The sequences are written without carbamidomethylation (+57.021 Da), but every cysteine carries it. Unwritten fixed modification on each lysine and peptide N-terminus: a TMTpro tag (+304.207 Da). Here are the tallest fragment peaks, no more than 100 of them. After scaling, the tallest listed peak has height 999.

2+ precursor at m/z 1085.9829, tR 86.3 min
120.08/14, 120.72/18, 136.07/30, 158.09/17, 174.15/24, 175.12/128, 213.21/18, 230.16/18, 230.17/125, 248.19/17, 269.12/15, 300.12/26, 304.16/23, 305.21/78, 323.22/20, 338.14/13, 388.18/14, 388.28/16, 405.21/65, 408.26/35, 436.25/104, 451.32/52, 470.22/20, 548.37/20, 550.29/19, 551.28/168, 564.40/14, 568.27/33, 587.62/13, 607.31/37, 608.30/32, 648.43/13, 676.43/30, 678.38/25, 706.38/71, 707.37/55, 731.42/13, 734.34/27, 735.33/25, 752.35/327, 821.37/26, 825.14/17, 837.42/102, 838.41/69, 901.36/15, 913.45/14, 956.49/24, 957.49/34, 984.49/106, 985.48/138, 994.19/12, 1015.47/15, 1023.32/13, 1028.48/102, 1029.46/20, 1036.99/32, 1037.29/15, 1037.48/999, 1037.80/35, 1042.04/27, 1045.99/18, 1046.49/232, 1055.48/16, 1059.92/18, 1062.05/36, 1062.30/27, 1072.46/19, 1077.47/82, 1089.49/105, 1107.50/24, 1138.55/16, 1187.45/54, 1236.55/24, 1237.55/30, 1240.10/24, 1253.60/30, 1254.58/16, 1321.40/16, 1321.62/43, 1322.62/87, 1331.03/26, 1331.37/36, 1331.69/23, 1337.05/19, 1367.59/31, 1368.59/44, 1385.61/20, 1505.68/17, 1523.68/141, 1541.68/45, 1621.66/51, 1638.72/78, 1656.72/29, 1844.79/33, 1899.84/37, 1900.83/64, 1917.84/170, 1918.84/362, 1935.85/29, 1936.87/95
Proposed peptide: MNGVMFPGNS[Phospho]PSYTER, 99%
Mods: phosphorylation on S10; Formula: C84[13C]7H141N22[15N]2O31PS2; Mass error: -1.7 ppm; Bond coverage: 12 of 15; Observed mass: 2169.951 Da; Residues whose order the peaks leave open: P7-G8, N9-S10, P11-S12
Fragment assignments:
| m/z | ion |
|---|---|
| 175.12 | y(1) |
| 304.16 | y(2) |
| 405.21 | y(3) |
| 568.27 | y(4) |
| 752.35 | y(6) |
| 1187.45 | y(10) |
| 1621.66 | y(14) |
| 436.25 | b(1) |
| 550.29 | b(2) |
| 607.31 | b(3) |
| 706.38 | b(4) |
| 837.42 | b(5) |
| 984.49 | b(6) |
| 1138.55 | b(8) |
| 158.09 | y(1)-NH3 |
| 388.18 | y(3)-NH3 |
| 734.34 | y(6)-H2O |
| 821.37 | y(7)-H3PO4 |
| 1089.49 | y(10)-H3PO4 |
| 1236.55 | y(11)-H3PO4 |
| 1367.59 | y(12)-H3PO4 |
| 1523.68 | y(14)-H3PO4 |
| 1321.62 | b(10)-H3PO4 |
| 408.26 | a(1) |
| 678.38 | a(4) |
| 956.49 | a(6) |
| 1036.99 | prec-H3PO4 2+ |
| 1077.47 | prec-NH3 2+ |
| 269.12 | int. PGN |
| 120.08 | F immonium |
| 136.07 | Y immonium |
| 305.21 | intact tag |
| 1237.55 | y(11)-H3PO4 13C |
| 1368.59 | y(12)-H3PO4 13C |

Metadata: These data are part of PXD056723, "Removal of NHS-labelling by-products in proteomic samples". The study covers Homo sapiens and Bos taurus. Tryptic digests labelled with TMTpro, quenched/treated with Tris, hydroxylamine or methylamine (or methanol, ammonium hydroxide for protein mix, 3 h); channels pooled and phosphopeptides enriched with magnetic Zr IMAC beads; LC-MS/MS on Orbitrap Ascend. Recorded for this sample: strain: Expi293; material: cell line tryptic peptides; treatment: pooled quench conditions; extract: phosphopeptide enriched (Zr IMAC); pooled channels: Tris, hydroxylamine, methylamine quench. Protein digestion was performed with trypsin. The instrument in this experiment was Orbitrap Ascend; ions were fragmented by HCD.